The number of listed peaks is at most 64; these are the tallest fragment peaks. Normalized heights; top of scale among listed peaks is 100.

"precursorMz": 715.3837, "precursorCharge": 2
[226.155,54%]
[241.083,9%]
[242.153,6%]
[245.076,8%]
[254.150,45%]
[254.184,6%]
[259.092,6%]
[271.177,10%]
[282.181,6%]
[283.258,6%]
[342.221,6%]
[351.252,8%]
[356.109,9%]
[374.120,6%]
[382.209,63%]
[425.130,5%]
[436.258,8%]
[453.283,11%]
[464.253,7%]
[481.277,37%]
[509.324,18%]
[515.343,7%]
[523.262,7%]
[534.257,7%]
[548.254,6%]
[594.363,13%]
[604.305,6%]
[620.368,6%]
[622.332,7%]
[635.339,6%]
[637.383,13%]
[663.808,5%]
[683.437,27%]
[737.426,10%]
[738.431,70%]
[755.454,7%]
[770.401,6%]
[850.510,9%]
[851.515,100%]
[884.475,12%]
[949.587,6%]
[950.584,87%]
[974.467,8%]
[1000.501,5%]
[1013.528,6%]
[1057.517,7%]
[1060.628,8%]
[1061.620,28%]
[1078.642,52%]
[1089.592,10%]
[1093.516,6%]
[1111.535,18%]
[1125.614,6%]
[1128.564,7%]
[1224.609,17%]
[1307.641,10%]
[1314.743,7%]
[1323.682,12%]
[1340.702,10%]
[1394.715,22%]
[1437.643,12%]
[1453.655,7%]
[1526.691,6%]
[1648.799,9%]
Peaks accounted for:
351.25,y3
509.32,y5
637.38,y6
738.43,y7
851.52,y8
950.58,y9
1078.64,y10
1060.63,y10-H2O
1061.62,y10-NH3
254.15,b3-H3PO4
382.21,b4-H3PO4
481.28,b5-H3PO4
594.36,b6-H3PO4
242.15,int IQ
First choice: GT[Phospho]IQVITQGTSLK[Label:2H(4)] - 99%
PTMs: phosphorylation on T2 and a SILAC label on K13 | Precursor error: +0.1 ppm | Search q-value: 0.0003 | Species: Homo sapiens | Residues the ladder does not order: G1-I3, G9-T10, S11-K13

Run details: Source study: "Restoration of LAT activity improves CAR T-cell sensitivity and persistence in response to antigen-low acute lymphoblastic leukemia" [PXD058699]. The specimen is from Homo sapiens. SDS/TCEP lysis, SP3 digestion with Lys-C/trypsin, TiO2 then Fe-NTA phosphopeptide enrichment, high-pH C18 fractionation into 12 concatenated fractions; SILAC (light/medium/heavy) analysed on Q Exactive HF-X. For digestion, trypsin was used. Measured on Q Exactive HF-X. Peaks come from MaxQuant's processed lists, in which most multiply charged fragments are given as 1+.